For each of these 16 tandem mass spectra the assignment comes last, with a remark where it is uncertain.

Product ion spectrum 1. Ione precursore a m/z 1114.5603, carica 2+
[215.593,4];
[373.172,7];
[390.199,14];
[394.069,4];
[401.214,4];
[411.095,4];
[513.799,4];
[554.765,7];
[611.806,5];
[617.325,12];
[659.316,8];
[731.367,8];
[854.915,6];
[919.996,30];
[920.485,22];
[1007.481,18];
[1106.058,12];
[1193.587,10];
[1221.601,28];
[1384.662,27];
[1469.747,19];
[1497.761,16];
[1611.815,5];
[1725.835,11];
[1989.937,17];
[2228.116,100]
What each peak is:
- y3 +NEK, 390.199
- y5 +NL, 617.325
- y6 +N, 731.367
- y15++, 919.996
- b5, 659.316
- b8 +PNH, 1007.481
- b9++ +T, 554.765
- b10 +I, 1221.601
- b11 +Y, 1384.662
- b12 +I, 1497.761
- b13 +N, 1611.815
- b14 +N, 1725.835
- y3-NH3, 373.172
- b14-NH3++, 854.915
- a12, 1469.747
- precursor-NH3++, 1106.058
- precursor, 2228.116
Proposed peptides:
1. [Acetyl]-TMDIRPNHTIYINNLNEK [secure]
Calculated monoisotopic mass: 2227.1056 Da; Bonds covered: 10 of 17

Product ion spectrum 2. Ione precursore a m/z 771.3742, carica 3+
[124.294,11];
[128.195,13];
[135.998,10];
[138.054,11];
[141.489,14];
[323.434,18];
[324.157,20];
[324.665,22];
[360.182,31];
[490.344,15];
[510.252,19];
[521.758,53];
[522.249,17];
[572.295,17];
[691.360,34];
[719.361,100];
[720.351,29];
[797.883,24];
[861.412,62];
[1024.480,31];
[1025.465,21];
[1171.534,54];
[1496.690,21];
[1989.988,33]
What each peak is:
- y7, 861.412
- y8 +Y, 1024.480
- y9 +F, 1171.534
- y12 +PEV, 1496.690
- b5++, 324.665
- b6 +A, 719.361
- b6++, 360.182
- b9++ +PPE, 521.758
- b9-NH3, 1025.465
- a6, 691.360
- int PPE, 324.157
Proposed peptides:
1. RPEHQAPPEVFYNEDEARK [probable]
Calculated monoisotopic mass: 2311.0982 Da; Bonds covered: 7 of 18

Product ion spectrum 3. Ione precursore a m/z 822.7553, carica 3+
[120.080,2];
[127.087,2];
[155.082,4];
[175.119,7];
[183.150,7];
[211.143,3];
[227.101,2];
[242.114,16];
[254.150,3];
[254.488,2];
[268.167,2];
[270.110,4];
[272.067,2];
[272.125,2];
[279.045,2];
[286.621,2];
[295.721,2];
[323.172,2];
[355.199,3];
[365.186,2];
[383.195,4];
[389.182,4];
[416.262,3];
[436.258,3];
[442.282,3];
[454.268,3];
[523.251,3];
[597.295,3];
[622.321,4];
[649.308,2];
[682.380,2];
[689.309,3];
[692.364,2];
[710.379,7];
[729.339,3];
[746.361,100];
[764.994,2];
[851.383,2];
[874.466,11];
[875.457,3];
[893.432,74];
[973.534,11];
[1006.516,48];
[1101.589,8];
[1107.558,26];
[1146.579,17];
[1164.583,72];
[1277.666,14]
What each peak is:
- y1 +R, 175.119
- y3 +LQ, 416.262
- y7, 874.466
- y8 +V, 973.534
- y9 +Q, 1101.589
- b2 +[Acetyl]-AQ, 242.114
- b3 +F, 389.182
- b5 +YH, 689.309
- b20++, 1146.579
- y11-H2O, 1277.666
- imm. F, 120.080
Proposed peptides:
1. [Acetyl]-AQFYHILGAQGHQVTIEDLQR [probable]
Calculated monoisotopic mass: 2465.2452 Da; Bonds covered: 8 of 20; Taxon: Trichoplusia ni

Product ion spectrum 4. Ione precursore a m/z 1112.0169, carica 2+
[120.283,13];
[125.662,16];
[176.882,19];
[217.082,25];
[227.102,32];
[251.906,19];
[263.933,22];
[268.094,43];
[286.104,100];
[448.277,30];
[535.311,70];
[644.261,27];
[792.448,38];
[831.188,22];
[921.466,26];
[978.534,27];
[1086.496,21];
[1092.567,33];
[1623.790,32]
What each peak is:
- y4, 448.277
- y5 +S, 535.311
- y8 +TGV, 792.448
- y11 +DNA, 1092.567
- b2 +DT, 217.082
- b3-H2O, 286.104
- int PE, 227.102
Proposed peptides:
1. DTSAPETSDNLDNATGVSTLSK [uncertain]

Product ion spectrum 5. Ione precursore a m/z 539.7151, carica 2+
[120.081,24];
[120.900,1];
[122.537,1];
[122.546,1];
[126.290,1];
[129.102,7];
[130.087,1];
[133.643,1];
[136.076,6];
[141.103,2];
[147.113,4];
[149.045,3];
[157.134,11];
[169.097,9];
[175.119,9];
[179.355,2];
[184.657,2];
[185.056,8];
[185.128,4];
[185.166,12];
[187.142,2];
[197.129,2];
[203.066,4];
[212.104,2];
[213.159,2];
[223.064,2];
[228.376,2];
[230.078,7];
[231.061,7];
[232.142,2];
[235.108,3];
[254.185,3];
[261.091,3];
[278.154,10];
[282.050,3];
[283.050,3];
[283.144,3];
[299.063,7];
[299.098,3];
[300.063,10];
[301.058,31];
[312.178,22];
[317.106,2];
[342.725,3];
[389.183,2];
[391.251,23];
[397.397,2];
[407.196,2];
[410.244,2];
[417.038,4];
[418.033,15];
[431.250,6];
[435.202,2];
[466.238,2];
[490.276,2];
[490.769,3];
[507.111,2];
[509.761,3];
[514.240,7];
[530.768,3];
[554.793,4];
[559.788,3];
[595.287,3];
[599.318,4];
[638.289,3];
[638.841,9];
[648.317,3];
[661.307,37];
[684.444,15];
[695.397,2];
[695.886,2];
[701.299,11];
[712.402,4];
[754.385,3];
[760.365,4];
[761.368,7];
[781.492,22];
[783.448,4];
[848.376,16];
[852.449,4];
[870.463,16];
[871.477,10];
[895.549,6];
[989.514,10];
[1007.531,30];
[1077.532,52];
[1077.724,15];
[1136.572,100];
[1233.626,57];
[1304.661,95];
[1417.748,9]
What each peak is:
- y1 +K, 147.113
- y2 +M, 278.154
- y3 +E, 407.196
- y5 +YM, 701.299
- y6 +F, 848.376
- b2 +DD, 231.061
- y1-H2O, 129.102
- y1-NH3, 130.087
- y3-H2O, 389.183
- a2, 203.066
- imm. F, 120.081
- imm. Y, 136.076
Proposed peptides:
1. DDFYMEMK [probable]
Calculated monoisotopic mass: 1077.4147 Da; Bonds covered: 5 of 7; Taxon: Trichoplusia ni

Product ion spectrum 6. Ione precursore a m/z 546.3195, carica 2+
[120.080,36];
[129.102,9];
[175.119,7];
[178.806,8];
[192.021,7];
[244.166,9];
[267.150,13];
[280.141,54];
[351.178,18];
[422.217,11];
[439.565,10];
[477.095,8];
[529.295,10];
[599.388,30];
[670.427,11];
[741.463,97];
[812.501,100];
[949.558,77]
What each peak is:
- y1 +R, 175.119
- y5, 599.388
- y6 +A, 670.427
- y7 +A, 741.463
- y8 +A, 812.501
- y9 +H, 949.558
- b3 +AAH, 280.141
- b4 +A, 351.178
- b5 +A, 422.217
Proposed peptides:
1. AAHAAAPITLR [secure]
Calculated monoisotopic mass: 1090.6247 Da; Bonds covered: 6 of 10; Taxon: Trichoplusia ni

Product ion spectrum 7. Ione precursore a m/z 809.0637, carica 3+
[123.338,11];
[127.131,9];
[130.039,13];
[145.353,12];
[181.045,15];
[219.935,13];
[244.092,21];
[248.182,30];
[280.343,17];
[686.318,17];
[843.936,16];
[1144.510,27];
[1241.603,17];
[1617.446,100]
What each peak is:
- y5, 686.318
- y9, 1144.510
- b2 +DQ, 244.092
Proposed peptides:
1. DQLEQVLVENITDLEYDNFK [uncertain]

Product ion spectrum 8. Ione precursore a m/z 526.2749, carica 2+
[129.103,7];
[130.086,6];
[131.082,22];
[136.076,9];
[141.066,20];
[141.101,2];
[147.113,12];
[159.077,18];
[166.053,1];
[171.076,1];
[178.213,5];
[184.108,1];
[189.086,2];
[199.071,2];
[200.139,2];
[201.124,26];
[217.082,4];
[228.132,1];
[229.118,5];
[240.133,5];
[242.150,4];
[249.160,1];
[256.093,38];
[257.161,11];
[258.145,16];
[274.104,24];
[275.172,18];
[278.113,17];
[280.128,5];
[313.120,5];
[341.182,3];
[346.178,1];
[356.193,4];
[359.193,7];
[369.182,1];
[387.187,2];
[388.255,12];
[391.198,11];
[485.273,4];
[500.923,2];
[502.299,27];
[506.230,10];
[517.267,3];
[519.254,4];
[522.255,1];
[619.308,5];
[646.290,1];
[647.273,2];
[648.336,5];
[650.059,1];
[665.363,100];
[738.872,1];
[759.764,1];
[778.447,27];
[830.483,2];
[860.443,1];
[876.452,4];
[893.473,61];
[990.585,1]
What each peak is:
- y1 +K, 147.113
- y2 +Q, 275.172
- y3 +I, 388.255
- y4 +N, 502.299
- y5 +Y, 665.363
- y6 +I, 778.447
- y7 +D, 893.473
- b2 +GT, 159.077
- b3 +D, 274.104
- b4 +I, 387.187
- y1-H2O, 129.103
- y1-NH3, 130.086
- y2-H2O, 257.161
- y2-NH3, 258.145
- y4-NH3, 485.273
- y5-NH3, 648.336
- y7-NH3, 876.452
- b2-H2O, 141.066
- b3-H2O, 256.093
- b4-H2O, 369.182
- b6-H2O, 646.290
- b6-NH3, 647.273
- a2, 131.082
- a4, 359.193
- precursor-H2O++, 517.267
- int TD-CO, 189.086
- int TD-H2O, 199.071
- int NI-CO, 200.139
- int DI-CO, 201.124
- int TD, 217.082
- int NI, 228.132
- int DI, 229.118
- int IQ, 242.150
- int YN, 278.113
- int NIQ, 356.193
- int IYN, 391.198
- int YNIQ, 519.254
- imm. Y, 136.076
Proposed peptides:
1. GTDIYNIQK [secure]
Calculated monoisotopic mass: 1050.5346 Da; Bonds covered: 7 of 8; Taxon: Trichoplusia ni

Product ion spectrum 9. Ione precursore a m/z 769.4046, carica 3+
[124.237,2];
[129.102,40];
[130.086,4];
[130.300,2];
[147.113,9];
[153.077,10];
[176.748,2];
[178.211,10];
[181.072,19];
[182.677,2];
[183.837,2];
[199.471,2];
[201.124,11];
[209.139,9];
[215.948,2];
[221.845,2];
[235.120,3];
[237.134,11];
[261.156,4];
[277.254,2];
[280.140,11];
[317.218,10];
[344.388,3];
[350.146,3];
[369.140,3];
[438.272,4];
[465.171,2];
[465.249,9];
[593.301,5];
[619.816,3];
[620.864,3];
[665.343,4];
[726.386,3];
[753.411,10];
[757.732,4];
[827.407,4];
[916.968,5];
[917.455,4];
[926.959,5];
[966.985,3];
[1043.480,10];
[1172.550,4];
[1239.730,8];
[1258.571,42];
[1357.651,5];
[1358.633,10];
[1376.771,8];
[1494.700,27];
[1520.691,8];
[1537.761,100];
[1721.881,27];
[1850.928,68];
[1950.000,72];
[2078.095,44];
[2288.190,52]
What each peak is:
- y1 +K, 147.113
- y3 +GL, 317.218
- y12, 1376.771
- y13++ +E, 753.411
- y15 +TD, 1721.881
- y16 +E, 1850.928
- y17 +V, 1950.000
- y18 +K, 2078.095
- y1-H2O, 129.102
- y1-NH3, 130.086
- y16-H2O++, 916.968
- y16-NH3++, 917.455
- y17-NH3++, 966.985
- b4-H2O, 438.272
- a2, 201.124
Proposed peptides:
1. EVKVETDEHPRPQTTIEGLK [probable]
Calculated monoisotopic mass: 2305.1914 Da; Bonds covered: 8 of 19; Taxon: Trichoplusia ni

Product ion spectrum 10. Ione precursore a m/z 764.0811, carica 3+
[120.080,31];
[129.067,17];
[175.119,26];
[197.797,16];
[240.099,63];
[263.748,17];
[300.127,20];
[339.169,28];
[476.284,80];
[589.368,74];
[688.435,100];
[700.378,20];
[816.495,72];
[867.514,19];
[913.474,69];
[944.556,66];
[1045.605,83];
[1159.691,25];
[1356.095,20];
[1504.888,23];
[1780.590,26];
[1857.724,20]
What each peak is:
- y1 +R, 175.119
- y4 +STL, 476.284
- y5 +I, 589.368
- y6 +V, 688.435
- y7 +Q, 816.495
- y8 +Q, 944.556
- y9 +T, 1045.605
- b2-H2O, 240.099
- b3-H2O, 339.169
- imm. F, 120.080
Proposed peptides:
1. EQVTDITPTFLTQQVISTLR [probable]
Calculated monoisotopic mass: 2289.2216 Da; Bonds covered: 7 of 19

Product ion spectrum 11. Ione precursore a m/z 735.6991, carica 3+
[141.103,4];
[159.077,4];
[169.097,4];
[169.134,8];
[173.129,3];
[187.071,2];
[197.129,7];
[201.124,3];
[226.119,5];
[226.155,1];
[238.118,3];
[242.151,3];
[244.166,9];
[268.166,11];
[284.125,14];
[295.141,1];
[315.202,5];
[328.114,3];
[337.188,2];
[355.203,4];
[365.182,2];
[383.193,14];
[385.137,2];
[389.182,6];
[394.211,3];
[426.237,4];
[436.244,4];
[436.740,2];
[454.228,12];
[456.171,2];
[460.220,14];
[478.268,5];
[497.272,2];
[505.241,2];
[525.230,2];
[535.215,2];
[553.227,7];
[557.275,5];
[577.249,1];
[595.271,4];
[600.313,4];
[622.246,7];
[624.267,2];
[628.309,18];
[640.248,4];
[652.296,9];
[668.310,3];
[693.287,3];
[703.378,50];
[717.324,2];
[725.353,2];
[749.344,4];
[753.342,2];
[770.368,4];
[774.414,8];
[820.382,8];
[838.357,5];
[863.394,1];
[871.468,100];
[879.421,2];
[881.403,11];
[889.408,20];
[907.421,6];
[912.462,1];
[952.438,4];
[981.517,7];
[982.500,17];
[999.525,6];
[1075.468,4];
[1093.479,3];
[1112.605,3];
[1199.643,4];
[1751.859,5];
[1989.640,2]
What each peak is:
- y2 +PK, 244.166
- y3 +A, 315.202
- y4 +Y, 478.268
- y6 +PQ, 703.378
- y7 +A, 774.414
- y8 +P, 871.468
- y9 +Q, 999.525
- y10 +L, 1112.605
- y11 +S, 1199.643
- y17, 1751.859
- b2 +DA, 187.071
- b3 +P, 284.125
- b4 +V, 383.193
- b5 +A, 454.228
- b9, 838.357
- b12 +PAS, 1093.479
- y2-H2O, 226.155
- y9-NH3, 982.500
- b4-H2O, 365.182
- b12-H2O, 1075.468
- a2, 159.077
- a5, 426.237
- int AP-CO, 141.103
- int AP, 169.097
- int PV-CO, 169.134
- int SL-CO, 173.129
- int PV, 197.129
- int SL, 201.124
- int QP, 226.119
- int LQ, 242.151
- int APV, 268.166
- int PDD, 328.114
- int PDDG, 385.137
- int PQY, 389.182
- int QPAP, 394.211
- int APQY, 460.220
- int PASLQ, 497.272
- int PDDGPA, 553.227
- int PAPQY, 557.275
- int PVAPDD, 595.271
- int PAPQYA, 628.309
Proposed peptides:
1. DAPVAPDDGPASLQPAPQYAPK [secure]
Calculated monoisotopic mass: 2204.0750 Da; Bonds covered: 14 of 21; Taxon: Trichoplusia ni

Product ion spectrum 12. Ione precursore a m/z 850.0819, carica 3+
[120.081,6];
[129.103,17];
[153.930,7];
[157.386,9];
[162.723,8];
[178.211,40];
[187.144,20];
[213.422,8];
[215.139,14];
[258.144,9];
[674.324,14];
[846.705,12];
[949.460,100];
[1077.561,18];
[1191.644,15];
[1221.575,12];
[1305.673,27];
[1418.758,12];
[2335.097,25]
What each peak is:
- y8, 949.460
- y9 +K, 1077.561
- y11 +DI, 1305.673
- y12 +I, 1418.758
- b2 +LT, 215.139
- y1-H2O, 129.103
- y2-H2O, 258.144
- a2, 187.144
- imm. F, 120.081
Proposed peptides:
1. LTTSSSDSTSYIDIKPFNSLDEK [uncertain]

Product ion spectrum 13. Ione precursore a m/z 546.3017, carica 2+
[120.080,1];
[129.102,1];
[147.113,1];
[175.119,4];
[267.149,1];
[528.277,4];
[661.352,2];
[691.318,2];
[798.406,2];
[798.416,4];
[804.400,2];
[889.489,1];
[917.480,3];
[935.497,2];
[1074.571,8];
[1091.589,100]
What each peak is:
- y1 +R, 175.119
- y7, 935.497
- b5, 691.318
- b6 +L, 804.400
- b7 +I, 917.480
- a7, 889.489
- precursor, 1091.589
Proposed peptides:
1. RNYQELIR [probable]
Calculated monoisotopic mass: 1090.5883 Da; Bonds covered: 4 of 7; Taxon: Trichoplusia ni

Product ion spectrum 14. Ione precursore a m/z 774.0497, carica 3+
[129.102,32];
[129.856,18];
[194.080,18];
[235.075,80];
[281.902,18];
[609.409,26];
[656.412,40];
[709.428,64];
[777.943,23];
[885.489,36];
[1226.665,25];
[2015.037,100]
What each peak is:
- y6, 656.412
- y8 +DN, 885.489
- y11 +DLL, 1226.665
- y14++ +SKI, 777.943
- y18, 2015.037
- b2 +M[Oxidation]S, 235.075
- y1-H2O, 129.102
Proposed peptides:
1. M[Oxidation]SASEEDSKIDLLDNPANVKK [probable]
Calculated monoisotopic mass: 2319.1264 Da; Bonds covered: 6 of 20

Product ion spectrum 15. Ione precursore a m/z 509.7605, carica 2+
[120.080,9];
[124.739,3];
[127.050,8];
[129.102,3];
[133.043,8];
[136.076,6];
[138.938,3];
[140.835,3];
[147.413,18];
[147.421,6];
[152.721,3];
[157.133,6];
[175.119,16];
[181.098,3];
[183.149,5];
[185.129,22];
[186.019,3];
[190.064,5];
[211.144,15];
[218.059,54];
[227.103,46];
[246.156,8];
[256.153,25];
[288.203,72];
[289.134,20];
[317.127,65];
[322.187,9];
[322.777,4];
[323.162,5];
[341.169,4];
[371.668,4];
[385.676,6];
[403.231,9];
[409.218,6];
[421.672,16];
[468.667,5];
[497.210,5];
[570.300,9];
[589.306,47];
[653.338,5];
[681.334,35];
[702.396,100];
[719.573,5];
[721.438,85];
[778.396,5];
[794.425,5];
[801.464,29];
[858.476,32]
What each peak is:
- y1 +R, 175.119
- y2 +L, 288.203
- y3 +D, 403.231
- y4 +W, 589.306
- y5 +I, 702.396
- y6 +V, 801.464
- y7 +G, 858.476
- b2 +C[Carbamidomethyl]G, 218.059
- b3 +V, 317.127
- a1, 133.043
- a2, 190.064
- a3, 289.134
Proposed peptides:
1. C[Carbamidomethyl]GVIWDLR [secure]
Calculated monoisotopic mass: 1017.5066 Da; Bonds covered: 7 of 7; Taxon: Trichoplusia ni

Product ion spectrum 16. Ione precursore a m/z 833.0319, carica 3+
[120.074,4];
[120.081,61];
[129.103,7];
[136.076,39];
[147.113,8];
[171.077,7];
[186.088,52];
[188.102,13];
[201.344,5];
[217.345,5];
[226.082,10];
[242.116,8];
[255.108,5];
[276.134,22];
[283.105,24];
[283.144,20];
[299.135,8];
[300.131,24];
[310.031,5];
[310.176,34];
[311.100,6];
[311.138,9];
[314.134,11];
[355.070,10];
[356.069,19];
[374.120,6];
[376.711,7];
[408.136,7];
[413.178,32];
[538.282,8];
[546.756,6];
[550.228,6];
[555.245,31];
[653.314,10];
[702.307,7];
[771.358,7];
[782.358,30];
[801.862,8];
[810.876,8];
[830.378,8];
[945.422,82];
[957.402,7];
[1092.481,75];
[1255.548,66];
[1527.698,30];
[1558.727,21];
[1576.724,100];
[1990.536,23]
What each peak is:
- y1 +K, 147.113
- y2 +Y, 310.176
- y4 +EV, 538.282
- y5 +D, 653.314
- y6 +E, 782.358
- y7 +Y, 945.422
- y8 +F, 1092.481
- y9 +Y, 1255.548
- b2 +[Acetyl]-AG, 171.077
- b3 +Q, 299.135
- b4 +N, 413.178
- y1-H2O, 129.103
- y15-NH3++, 957.402
- b6-NH3, 550.228
- int GQ, 186.088
- int FQ, 276.134
- int YF-CO, 283.144
- int GQN, 300.131
- int YF, 311.138
- int PTD, 314.134
- int EDE, 374.120
- int PGSPTD, 555.245
- imm. F, 120.081
- imm. Y, 136.076
Proposed peptides:
1. [Acetyl]-AGQNPGSPTDFQYFYEDEVYK [secure]
Calculated monoisotopic mass: 2496.0758 Da; Bonds covered: 11 of 20

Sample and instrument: Species in the dataset: Spodoptera frugiperda and Trichoplusia ni. Digestion enzyme: trypsin. The software merged each recognised isotope cluster into one peak at charge 1.